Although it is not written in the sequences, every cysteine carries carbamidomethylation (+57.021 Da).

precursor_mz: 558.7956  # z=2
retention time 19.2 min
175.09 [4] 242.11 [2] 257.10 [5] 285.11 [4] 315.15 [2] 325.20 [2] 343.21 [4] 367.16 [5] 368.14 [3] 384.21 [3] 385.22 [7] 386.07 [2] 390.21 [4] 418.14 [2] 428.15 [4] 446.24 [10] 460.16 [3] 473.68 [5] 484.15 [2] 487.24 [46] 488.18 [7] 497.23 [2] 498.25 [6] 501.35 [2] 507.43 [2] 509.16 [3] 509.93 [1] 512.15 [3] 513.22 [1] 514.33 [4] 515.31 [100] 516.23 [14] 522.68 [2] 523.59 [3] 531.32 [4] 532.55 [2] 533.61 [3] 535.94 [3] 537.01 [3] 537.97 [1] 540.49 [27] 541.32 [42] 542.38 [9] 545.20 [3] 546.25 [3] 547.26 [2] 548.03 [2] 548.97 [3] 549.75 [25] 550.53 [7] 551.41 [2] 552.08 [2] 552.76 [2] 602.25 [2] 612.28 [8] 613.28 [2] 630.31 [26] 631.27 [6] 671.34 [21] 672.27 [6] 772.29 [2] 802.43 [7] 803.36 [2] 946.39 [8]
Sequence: VAGSMLAPGGTR, very high
PTMs: none | Calculated mass: 1115.5757 Da | Mass error: +0.8 ppm | Explained intensity: 47% | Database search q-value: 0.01 | Protein: eIF5-mimic protein 1 (BZW2, Q9Y6E2) | Residues: 73-84 | Protein's organism: Homo sapiens | Neutral mass: 1115.577 Da | Specificity: one end was not made by the enzyme | Order taken from the database: V1-A2, G3-S4, L6-A7, G9-T11
Explained peaks:
175.09 [4] [y1] 242.11 [2] [unassigned] 257.10 [5] [unassigned] 285.11 [4] [unassigned] 315.15 [2] [unassigned] 325.20 [2] [unassigned] 343.21 [4] [unassigned] 367.16 [5] [unassigned] 368.14 [3] [unassigned] 384.21 [3] [unassigned] 385.22 [7] [unassigned] 386.07 [2] [unassigned] 390.21 [4] [y4] 418.14 [2] [unassigned] 428.15 [4] [b5-H2O] 446.24 [10] [b5] 460.16 [3] [unassigned] 473.68 [5] [y10^2] 484.15 [2] [unassigned] 487.24 [46] [y5] 488.18 [7] [y5 M+1] 497.23 [2] [unassigned] 498.25 [6] [unassigned] 501.35 [2] [unassigned] 507.43 [2] [unassigned] 509.16 [3] [unassigned] 509.93 [1] [unassigned] 512.15 [3] [unassigned] 513.22 [1] [unassigned] 514.33 [4] [unassigned] 515.31 [100] [unassigned] 516.23 [14] [unassigned] 522.68 [2] [unassigned] 523.59 [3] [unassigned] 531.32 [4] [a6] 532.55 [2] [unassigned] 533.61 [3] [unassigned] 535.94 [3] [unassigned] 537.01 [3] [unassigned] 537.97 [1] [unassigned] 540.49 [27] [unassigned] 541.32 [42] [b6-H2O or y6-NH3] 542.38 [9] [unassigned] 545.20 [3] [unassigned] 546.25 [3] [unassigned] 547.26 [2] [unassigned] 548.03 [2] [unassigned] 548.97 [3] [unassigned] 549.75 [25] [parent-H2O^2] 550.53 [7] [unassigned] 551.41 [2] [unassigned] 552.08 [2] [unassigned] 552.76 [2] [unassigned] 602.25 [2] [unassigned] 612.28 [8] [b7-H2O] 613.28 [2] [b7-H2O M+1] 630.31 [26] [b7] 631.27 [6] [b7 M+1] 671.34 [21] [y7] 672.27 [6] [y7 M+1] 772.29 [2] [unassigned] 802.43 [7] [y8] 803.36 [2] [y8 M+1] 946.39 [8] [y10]

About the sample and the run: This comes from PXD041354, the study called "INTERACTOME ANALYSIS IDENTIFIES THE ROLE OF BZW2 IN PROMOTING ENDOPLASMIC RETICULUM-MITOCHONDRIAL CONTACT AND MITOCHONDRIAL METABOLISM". The sample material stems from Homo sapiens. Sample details: strain: HEK293; material: cells; genotype: stable BZW2 expression; extract: anti-FLAG immunoprecipitation. The peptides come from proteins digested with trypsin. Acquisition: CID on Orbitrap Fusion. Fragments were measured at unit resolution, so match them within 0.5 m/z.